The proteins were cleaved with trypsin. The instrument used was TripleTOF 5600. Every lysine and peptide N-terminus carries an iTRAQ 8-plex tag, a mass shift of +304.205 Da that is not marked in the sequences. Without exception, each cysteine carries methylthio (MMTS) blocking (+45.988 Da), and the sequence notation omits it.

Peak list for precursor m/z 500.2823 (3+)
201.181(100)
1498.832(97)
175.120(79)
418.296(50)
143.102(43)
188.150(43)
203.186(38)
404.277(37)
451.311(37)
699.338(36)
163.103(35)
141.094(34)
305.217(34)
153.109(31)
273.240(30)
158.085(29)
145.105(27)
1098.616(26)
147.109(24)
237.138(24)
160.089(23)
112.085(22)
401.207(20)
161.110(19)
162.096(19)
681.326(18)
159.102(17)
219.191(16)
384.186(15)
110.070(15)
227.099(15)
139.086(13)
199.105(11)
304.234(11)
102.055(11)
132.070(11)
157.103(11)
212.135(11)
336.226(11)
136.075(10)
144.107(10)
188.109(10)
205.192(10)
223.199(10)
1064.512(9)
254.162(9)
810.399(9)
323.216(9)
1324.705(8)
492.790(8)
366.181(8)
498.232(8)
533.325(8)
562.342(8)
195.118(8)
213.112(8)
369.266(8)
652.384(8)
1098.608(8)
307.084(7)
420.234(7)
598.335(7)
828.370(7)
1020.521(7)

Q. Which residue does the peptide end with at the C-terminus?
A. R, that is, arginine.

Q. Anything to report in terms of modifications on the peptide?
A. No.

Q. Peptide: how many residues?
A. Residues: 10.

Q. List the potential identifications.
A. LPREPSNPER
Certainty: firm, 99%

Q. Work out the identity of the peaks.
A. 175.120 -> y1, 401.207 -> y3, 699.338 -> y6, 828.370 -> y7, 418.296 -> b1, 336.226 -> b3^2, 492.790 -> b6^2, 1098.616 -> b7, 598.335 -> b8^2, 1324.705 -> b9, 384.186 -> y3-17, 498.232 -> y4-17, 681.326 -> y6-18, 1064.512 -> y9-17, 102.055 -> Imm-E, 112.085 -> Imm-R-17

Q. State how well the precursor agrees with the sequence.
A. Taking 500.2808 as the calculated m/z, the error equals +2.9 ppm.

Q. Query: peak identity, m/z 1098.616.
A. You are looking at b7 at m/z 1098.616, which corresponds to the first 7 residues (LPREPSN), charge 1+.